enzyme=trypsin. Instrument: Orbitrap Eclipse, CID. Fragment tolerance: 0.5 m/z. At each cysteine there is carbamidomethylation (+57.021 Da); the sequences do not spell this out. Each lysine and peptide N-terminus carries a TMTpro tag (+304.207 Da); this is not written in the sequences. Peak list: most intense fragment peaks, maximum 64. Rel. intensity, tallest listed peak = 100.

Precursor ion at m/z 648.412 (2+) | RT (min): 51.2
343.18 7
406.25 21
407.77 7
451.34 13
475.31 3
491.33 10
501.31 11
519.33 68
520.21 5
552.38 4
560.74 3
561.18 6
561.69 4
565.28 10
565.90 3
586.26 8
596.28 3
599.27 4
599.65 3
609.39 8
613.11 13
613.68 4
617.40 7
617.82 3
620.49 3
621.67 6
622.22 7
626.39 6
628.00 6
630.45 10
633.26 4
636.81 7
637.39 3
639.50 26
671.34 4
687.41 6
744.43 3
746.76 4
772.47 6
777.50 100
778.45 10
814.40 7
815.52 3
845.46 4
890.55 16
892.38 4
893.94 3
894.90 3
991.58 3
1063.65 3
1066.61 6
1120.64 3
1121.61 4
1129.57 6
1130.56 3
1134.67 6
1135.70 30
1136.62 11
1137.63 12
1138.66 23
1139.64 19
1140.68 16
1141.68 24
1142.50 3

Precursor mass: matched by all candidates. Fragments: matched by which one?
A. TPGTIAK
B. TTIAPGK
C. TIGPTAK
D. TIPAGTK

TIPAGTK, labeled D. b and y ions matched to peaks: 5 for A, 5 for B, 6 for C and 10 for D.

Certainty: high
Fragment matches:
406.25 b1
451.34 y1
491.33 a2
501.31 b2-H2O
519.33 b2
520.21 b2 isotope
552.38 y2
609.39 y3
639.50 precursor-H2O++
687.41 b4
744.43 b5
777.50 y5
778.45 y5 isotope
845.46 b6
890.55 y6